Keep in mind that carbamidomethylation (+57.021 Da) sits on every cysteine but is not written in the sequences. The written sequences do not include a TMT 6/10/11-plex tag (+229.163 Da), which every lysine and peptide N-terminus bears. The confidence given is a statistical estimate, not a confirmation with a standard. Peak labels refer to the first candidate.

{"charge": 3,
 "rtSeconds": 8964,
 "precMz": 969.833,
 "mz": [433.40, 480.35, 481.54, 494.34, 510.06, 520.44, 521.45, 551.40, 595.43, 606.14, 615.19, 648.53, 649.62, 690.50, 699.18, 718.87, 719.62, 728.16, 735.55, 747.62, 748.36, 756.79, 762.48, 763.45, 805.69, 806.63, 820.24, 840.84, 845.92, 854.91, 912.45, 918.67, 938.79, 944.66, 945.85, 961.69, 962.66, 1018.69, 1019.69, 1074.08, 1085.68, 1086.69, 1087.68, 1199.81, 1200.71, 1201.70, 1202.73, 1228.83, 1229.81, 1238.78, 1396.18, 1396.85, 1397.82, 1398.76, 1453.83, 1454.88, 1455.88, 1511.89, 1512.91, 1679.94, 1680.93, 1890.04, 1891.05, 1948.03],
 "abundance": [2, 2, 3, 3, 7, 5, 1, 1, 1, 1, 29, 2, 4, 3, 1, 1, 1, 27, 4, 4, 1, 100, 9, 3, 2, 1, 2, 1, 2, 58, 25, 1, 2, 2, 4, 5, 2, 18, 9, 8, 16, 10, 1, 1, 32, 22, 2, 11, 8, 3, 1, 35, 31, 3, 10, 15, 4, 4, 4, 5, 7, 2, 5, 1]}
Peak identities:
y2 +GK 433.40
y3 +S 520.44
y4 +Q 648.53
y5 +S 735.55
y7 +PE 961.69
y7++ 481.54
y8 +G 1018.69
y8++ 510.06
y10 +PL 1228.83
y10++ 615.19
y12 +PE 1454.88
y12++ 728.16
y13 +G 1511.89
y13++ 756.79
y15++ +PV 854.91
y16++ +D 912.45
y19++ +PLL 1074.08
b4 762.48
b7 +PLL 1085.68
b8 +D 1200.71
b10 +PV 1396.85
b11 +G 1453.83
b13 +PE 1679.94
b15 +PL 1890.04
b15++ 945.85
y13-H2O++ 747.62
y3 M+1 521.45
b4 M+1 763.45
y7 M+1 962.66
y8 M+1 1019.69
b7 M+1 1086.69
b8 M+1 1201.70
y10 M+1 1229.81
b10 M+1 1397.82
y12 M+1 1455.88
y13 M+1 1512.91
b13 M+1 1680.93
Candidate: CENEPLLDPVGPEPLGPESQSGK
Confidence in the match: very high
Mods: only the fixed ones
Formula: C120[13C]8H205N29[15N]2O43S
Theoretical neutral mass: 2906.4737 Da
Intensity explained: 91%
Bond coverage: 12 of 22
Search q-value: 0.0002
Protein match: R3H and coiled-coil domain-containing protein 1 (R3HCC1, Q9Y3T6)
Residues: 202-224
Observed mass: 2906.477 Da
Order not shown by the fragments: C1-E4, P5-L7, P9-V10, P12-E13, P14-L15, P17-E18, G22-K23

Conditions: Organism of origin: Homo sapiens. Conditions of this sample: run type: fraction series; strain: Jurkat; material: cells; health: T-cell acute lymphoblastic leukemia cell line; time: 4 hours; tmt channels: vehicle (DMSO) x3, ALV1 1 µM, ALV2 1 µM; fraction: 18. Proteins were proteolysed with trypsin. The measurements used Orbitrap Fusion Lumos as the mass spectrometer and CID for fragmentation. The fragment scans are low resolution (about ±0.5 m/z).